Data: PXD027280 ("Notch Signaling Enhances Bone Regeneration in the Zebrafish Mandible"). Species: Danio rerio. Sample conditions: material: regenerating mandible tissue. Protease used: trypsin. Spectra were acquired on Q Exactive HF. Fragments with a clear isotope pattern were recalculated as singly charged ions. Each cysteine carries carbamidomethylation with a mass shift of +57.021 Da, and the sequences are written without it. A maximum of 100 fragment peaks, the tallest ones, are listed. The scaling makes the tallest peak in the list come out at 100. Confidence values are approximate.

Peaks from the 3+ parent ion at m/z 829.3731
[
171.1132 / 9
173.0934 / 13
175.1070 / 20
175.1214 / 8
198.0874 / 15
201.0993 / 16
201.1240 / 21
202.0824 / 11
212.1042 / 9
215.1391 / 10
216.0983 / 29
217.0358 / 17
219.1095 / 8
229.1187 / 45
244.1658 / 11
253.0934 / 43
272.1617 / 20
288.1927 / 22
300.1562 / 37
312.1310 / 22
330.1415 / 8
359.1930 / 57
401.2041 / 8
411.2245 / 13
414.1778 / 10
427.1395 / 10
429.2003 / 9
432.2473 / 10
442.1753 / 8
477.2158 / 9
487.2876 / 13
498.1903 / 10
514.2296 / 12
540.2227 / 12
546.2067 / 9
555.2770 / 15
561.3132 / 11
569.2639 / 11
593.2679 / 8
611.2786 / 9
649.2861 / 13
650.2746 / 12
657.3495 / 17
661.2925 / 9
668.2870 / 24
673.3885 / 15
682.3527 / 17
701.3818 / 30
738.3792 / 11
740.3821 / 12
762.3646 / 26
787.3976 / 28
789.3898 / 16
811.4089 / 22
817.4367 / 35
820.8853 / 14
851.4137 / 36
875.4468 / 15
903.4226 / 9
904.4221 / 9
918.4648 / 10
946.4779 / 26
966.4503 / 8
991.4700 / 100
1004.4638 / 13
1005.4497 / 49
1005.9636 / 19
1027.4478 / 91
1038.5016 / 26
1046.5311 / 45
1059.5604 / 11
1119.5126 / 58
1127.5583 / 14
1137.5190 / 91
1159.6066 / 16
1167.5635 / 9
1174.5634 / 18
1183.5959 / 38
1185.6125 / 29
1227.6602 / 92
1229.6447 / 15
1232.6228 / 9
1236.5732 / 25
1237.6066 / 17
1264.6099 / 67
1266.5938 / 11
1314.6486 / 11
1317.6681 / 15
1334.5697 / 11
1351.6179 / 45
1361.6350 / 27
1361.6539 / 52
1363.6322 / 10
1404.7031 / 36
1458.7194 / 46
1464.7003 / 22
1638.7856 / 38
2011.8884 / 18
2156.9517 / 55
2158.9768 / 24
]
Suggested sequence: GGSQFSDDDLLDVGNDNSYKPDK (0.99)
Modifications: none; Share of listed intensity explained: 22%; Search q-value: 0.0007; Observed mass: 2485.097 Da; Order not shown by the fragments: G1-S3, S6-D7, G14-N15, D16-Y19, P21-K23
Fragment assignments: 202.08 [b3], 312.13 [b4-H2O], 330.14 [b4], 359.19 [y3], 477.22 [b5], 487.29 [y4], 569.26 [y10++], 789.39 [y14++], 904.42 [y16++], 966.45 [y8], 1005.45 [y18++], 1119.51 [y10-H2O], 1137.52 [y10], 1236.57 [y11], 1351.62 [y12], 1464.70 [y13], 2156.95 [y19]